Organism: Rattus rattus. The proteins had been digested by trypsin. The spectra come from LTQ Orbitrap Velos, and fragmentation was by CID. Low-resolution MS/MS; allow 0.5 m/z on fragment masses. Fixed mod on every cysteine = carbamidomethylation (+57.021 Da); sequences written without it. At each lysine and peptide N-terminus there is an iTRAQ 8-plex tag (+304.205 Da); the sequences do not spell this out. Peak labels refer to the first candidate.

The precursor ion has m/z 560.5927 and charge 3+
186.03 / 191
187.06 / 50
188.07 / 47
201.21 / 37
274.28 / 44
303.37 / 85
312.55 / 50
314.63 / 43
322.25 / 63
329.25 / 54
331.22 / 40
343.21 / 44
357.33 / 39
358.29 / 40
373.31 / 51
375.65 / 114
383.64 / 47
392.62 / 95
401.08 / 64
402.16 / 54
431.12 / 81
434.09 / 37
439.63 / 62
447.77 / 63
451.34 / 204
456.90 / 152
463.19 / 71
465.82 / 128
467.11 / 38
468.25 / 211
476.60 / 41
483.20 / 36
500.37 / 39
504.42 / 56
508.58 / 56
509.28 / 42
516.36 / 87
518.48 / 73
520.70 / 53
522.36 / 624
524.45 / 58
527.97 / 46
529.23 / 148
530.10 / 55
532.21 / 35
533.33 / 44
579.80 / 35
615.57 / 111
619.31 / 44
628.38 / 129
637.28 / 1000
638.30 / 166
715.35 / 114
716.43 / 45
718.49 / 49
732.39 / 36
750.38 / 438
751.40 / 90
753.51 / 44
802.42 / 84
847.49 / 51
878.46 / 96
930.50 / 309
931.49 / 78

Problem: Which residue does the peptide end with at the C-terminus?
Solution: Arginine [R].

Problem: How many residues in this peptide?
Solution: Its length is 11 residues.

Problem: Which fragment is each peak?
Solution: y2 (322.25), y6++ (375.65), y3 (451.34), b5-H2O++ (456.90), b5++ (465.82), b1 (468.25), y4 or b6++ (522.36), b7++ (579.80), b8++ (615.57), y5-H2O (619.31), b2 (628.38), y5 (637.28), y5 isotope (638.30), b3 (715.35), b3 isotope (716.43), y6-H2O (732.39), y6 (750.38), y6 isotope (751.40), b10++ (753.51), b4 (802.42), y7 (878.46), b5 (930.50), b5 isotope (931.49)

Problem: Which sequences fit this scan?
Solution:
#1 YCSSQIDAEM[+15.9949]R: 99%